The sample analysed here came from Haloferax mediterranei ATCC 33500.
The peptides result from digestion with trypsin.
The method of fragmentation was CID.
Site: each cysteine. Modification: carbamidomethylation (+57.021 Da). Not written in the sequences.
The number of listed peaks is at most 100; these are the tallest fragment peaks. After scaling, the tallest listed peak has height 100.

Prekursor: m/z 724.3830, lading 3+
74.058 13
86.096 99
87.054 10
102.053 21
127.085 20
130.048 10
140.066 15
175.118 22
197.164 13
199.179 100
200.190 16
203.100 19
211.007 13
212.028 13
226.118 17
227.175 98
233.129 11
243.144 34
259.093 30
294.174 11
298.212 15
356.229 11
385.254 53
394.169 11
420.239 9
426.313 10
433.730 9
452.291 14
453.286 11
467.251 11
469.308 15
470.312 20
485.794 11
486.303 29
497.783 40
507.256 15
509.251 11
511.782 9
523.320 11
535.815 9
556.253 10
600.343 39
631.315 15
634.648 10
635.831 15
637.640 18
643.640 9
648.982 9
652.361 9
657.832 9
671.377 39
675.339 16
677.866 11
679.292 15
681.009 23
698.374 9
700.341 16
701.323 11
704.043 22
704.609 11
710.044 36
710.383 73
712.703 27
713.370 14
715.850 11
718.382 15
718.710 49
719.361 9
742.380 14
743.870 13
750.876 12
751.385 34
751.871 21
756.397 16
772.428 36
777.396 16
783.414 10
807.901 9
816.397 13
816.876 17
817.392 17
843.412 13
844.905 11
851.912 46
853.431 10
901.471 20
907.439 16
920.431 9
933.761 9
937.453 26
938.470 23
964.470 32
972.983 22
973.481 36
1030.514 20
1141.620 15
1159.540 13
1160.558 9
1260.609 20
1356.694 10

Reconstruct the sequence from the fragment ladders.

The precursor's neutral mass is 2170.127 Da, given m/z 724.3830 and charge 3+.

y series | from C-terminus | start H2O + H+ (19.018):
y1 175.118: +156.100 = R
y3 385.254: +210.136 = a gap that could be L/I + P
y4 486.303: +101.049 = T
y5 600.343: +114.040 = N
y6 671.377: +71.034 = A
y7 772.428: +101.051 = T
y8 901.471: +129.043 = E
y9 1030.514: +129.043 = E
y10 1159.540: +129.026 = E
Mass difference, last y ion to MH+: 1011.59 = a stretch of undetermined residues

The b series goes from the N-terminus, and its starting value is a proton (1.007):
b2 227.175: +226.168 = a gap consistent with L/I + L/I
b3 298.212: +71.037 = A
b4 469.308: +171.096 = K(+43.01)
b ion 1141.620: +672.312 = a stretch of undetermined residues

b 469.308 plus y 1159.540 differs from the neutral mass plus two protons by 543.29 = a stretch of undetermined residues

Combined: {226.168}AK[Carbamyl]{543.29}EEETANT{210.136}R. These steps give only the mass of each gap.

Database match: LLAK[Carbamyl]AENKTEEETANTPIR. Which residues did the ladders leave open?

LL weighs 226.168, for the gap of 226.168.
AENKT weighs 543.265, for the gap of 543.29.
PI weighs 210.137, for the gap of 210.136.
Its calculated mass is 2170.123 Da, and the precursor gives 2170.127.

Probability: 0.90
Annotation: 86.096 imm(L/I), 87.054 imm(N), 175.118 y1, 199.179 a2, 227.175 b2, 243.144 int(AK[Carbamyl]), 259.093 int(EE), 298.212 b3, 356.229 int(LAK[Carbamyl]), 385.254 y3, 452.291 b4-NH3, 469.308 b4, 486.303 y4, 497.783 b9-H2O++, 507.256 y9-NH3++, 523.320 b5-NH3, 600.343 y5, 635.831 b11++, 652.361 b6-NH3, 671.377 y6, 718.382 precursor-H2O+++, 718.710 precursor-NH3+++, 750.876 b13++, 751.871 y13++, 772.428 y7, 777.396 b14-H2O++, 816.397 y14++, 843.412 b15++, 851.912 y15++, 901.471 y8, 937.453 y16++, 964.470 y17-NH3++, 972.983 y17++, 973.481 y17++ isotope, 1030.514 y9, 1141.620 b10, 1159.540 y10, 1260.609 y11